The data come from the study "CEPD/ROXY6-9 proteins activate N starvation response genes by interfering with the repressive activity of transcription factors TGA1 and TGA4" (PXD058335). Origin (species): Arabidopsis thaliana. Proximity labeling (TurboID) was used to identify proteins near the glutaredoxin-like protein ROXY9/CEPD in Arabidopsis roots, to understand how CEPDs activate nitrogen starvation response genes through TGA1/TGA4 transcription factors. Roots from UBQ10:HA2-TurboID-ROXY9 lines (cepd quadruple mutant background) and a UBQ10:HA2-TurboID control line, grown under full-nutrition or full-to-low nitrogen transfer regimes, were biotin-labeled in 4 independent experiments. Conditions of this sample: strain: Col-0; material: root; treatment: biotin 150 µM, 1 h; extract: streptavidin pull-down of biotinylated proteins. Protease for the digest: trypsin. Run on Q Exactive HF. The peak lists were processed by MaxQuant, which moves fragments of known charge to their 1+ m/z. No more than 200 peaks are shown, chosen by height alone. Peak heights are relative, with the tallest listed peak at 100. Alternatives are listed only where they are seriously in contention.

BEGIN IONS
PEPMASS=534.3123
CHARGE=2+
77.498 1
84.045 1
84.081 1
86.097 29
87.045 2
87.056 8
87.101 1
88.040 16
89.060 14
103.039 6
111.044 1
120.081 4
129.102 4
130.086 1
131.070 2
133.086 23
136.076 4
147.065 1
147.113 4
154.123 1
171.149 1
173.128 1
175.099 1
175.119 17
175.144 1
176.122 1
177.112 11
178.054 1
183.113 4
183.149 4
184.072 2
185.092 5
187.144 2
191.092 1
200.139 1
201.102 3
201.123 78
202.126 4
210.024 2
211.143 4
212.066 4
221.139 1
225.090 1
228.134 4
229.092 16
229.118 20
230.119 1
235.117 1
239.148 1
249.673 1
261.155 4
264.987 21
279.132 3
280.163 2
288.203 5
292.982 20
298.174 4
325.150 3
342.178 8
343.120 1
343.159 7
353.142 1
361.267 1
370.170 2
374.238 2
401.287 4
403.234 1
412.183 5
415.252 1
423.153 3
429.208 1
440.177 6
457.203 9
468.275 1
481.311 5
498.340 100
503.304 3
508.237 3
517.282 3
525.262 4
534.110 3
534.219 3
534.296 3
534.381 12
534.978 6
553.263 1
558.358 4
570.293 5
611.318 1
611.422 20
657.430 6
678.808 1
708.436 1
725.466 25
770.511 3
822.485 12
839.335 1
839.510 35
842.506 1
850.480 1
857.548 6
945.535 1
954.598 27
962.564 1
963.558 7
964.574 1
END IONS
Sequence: DLNNLPLLR
Posterior probability: 0.99
Formula: C47H82N14O14
Theoretical neutral mass: 1066.6135 Da
Precursor mass error: -3.2 ppm
Matched intensity: 62%
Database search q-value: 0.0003
Precursor neutral mass: 1066.610 Da
Peak labels:
* 86.10 = Imm-L/I
* 87.06 = Imm-N
* 87.10 = Imm-L/I+i
* 88.04 = a1
* 175.12 = y1
* 176.12 = y1+i
* 183.15 = int. LP-CO
* 200.14 = int. LN-CO
* 201.12 = a2
* 202.13 = a2+i
* 211.14 = int. LP
* 228.13 = int. LN
* 229.09 = int. NN
* 229.12 = b2
* 230.12 = b2+i
* 249.67 = y4^2
* 288.20 = y2
* 325.15 = b3-H2O
* 342.18 = int. LNN
* 343.16 = b3
* 401.29 = y3
* 429.21 = a4
* 440.18 = b4-NH3
* 457.20 = b4
* 481.31 = y4-NH3
* 498.34 = y4
* 553.26 = b5-NH3
* 570.29 = b5
* 611.42 = y5
* 708.44 = y6-NH3
* 725.47 = y6
* 822.49 = y7-NH3
* 839.51 = y7